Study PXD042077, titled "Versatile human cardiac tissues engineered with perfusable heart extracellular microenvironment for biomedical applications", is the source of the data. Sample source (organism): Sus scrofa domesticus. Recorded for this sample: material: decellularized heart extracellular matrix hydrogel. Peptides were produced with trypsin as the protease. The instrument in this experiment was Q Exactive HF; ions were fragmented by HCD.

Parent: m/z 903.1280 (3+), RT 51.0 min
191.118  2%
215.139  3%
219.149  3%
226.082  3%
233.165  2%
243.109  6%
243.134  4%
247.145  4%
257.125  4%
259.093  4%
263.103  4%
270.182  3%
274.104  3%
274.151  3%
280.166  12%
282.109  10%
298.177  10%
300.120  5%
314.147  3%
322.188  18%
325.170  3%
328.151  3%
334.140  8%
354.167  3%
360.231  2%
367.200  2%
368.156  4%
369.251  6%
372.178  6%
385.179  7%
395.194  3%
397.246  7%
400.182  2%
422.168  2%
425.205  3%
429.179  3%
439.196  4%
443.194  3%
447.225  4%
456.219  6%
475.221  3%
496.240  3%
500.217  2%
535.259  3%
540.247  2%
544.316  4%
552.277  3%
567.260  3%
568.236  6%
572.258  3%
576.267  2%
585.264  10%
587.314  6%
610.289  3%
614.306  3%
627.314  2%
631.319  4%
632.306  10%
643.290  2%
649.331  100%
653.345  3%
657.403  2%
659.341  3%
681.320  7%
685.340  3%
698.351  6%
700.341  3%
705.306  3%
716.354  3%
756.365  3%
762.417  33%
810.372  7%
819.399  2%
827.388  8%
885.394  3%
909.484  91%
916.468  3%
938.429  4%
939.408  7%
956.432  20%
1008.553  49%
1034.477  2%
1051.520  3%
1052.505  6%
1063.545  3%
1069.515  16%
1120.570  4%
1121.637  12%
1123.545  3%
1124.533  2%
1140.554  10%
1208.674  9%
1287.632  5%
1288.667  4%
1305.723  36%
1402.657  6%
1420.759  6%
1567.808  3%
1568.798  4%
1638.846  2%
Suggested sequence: AANQAELEEIAFDPSLVFIPTEFR, 0.99
Chemical formula: C124H187N29O39
Monoisotopic mass: 2706.3541 Da
Explained intensity: 84%
Annotation:
215.14: internal EL-CO
219.15: internal VF-CO
243.11: internal NQ
243.13: internal EL
247.15: internal VF
257.13: b3+
259.09: internal EE
263.10: internal FD
280.17: internal PSL-H2O
282.11: internal DPS-H2O
298.18: internal PSL
300.12: internal DPS
314.15: internal ANQ
322.19: y2+
325.17: y5++
328.15: internal PTE
334.14: internal AFD
354.17: internal ELE-H2O
360.23: internal LVF
368.16: b4-NH3+
372.18: internal ELE
385.18: b4+
397.25: internal PSLV
439.20: b5-NH3+
447.23: internal IAFD
456.22: b5+
475.22: internal PTEF
535.26: y4-NH3+
544.32: internal PSLVF
552.28: y4+
567.26: b6-H2O+
568.24: b6-NH3+
585.26: b6+
631.32: y5-H2O+
632.31: y5-NH3+
649.33: y5+
657.40: internal PSLVFI
681.32: b7-NH3+
698.35: b7+
762.42: y6+
810.37: b8-NH3+
827.39: b8+
909.48: y7+
938.43: b9-H2O+
939.41: b9-NH3+
956.43: b9+
1008.55: y8+
1051.52: b10-H2O+
1069.52: b10+
1121.64: y9+
1140.55: b11+
1208.67: y10+
1287.63: b12+
1305.72: y11+
1402.66: b13+
1420.76: y12+
1567.81: y13+
1568.80: y13+ iso1
1638.85: y14+
Apparently also in the isolation window: SADFVVEAIGTEVGTLGFSIEGPSQAK, 3+, precursor 903.79. Ions: b3+ 274.10, y6+ 587.31, y7+ 716.35, y10+ 1063.55, y11+ 1120.57